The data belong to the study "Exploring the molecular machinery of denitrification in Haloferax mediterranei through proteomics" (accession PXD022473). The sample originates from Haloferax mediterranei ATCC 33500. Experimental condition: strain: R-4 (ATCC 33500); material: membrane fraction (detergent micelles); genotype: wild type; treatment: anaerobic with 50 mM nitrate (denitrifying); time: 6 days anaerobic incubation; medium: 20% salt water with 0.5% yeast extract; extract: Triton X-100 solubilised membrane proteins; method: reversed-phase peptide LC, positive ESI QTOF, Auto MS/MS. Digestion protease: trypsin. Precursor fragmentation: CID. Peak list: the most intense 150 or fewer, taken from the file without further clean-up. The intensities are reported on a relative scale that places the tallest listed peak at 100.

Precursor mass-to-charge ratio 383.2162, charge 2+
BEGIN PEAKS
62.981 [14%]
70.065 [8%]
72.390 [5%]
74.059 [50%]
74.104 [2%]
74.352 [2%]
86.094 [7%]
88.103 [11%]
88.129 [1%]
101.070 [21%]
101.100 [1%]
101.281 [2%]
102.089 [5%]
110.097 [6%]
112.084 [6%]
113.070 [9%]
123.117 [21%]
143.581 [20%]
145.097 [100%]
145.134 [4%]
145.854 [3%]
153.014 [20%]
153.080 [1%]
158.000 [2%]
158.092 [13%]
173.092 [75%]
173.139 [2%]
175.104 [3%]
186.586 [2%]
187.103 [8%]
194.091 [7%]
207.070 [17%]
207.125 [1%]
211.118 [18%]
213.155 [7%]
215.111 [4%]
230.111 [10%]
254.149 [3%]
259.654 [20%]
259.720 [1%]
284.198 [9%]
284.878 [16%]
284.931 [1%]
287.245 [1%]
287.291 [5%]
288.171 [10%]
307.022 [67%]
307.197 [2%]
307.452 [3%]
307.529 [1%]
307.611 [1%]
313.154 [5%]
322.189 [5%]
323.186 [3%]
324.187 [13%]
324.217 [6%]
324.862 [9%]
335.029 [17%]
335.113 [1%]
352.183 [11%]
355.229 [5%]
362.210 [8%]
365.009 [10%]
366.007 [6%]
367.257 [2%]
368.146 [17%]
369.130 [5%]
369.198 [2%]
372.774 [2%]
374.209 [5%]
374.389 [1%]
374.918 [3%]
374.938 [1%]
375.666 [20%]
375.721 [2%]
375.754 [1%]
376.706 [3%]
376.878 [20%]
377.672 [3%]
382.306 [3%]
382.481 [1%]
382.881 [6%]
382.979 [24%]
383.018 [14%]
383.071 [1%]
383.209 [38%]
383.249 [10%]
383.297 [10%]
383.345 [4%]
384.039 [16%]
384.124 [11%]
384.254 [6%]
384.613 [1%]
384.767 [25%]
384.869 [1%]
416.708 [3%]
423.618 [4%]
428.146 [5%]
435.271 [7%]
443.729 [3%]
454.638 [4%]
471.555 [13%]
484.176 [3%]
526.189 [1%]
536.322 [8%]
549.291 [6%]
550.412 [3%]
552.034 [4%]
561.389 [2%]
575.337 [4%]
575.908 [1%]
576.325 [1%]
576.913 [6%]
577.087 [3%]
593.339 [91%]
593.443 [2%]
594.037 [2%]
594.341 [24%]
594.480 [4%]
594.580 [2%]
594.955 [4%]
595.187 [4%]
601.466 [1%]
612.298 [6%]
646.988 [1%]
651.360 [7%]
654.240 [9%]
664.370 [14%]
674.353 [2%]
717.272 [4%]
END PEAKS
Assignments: 74.059: a1 | 86.094: immonium L/I | 145.097: a2 | 158.092: y1-NH3 | 173.092: b2 | 230.111: b3 | 259.654: y4-H2O 2+ | 288.171: y5-H2O 2+ | 313.154: b4-H2O | 322.189: y2 | 374.209: p-H2O 2+ | 435.271: y3 | 536.322: y4 | 575.337: y5-H2O | 576.325: y5-NH3 | 593.339: y5 | 594.341: y5 13C | 664.370: y6
Possible identities: {"TAGTIFR": 0.98}
Modified residues: none | Calculated monoisotopic mass: 764.4181 Da | Intensity explained: 36% | Backbone bonds with an ion: 5 of 6 | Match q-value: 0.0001 | Measured neutral mass: 764.418 Da | Residues the ladder does not order: F6-R7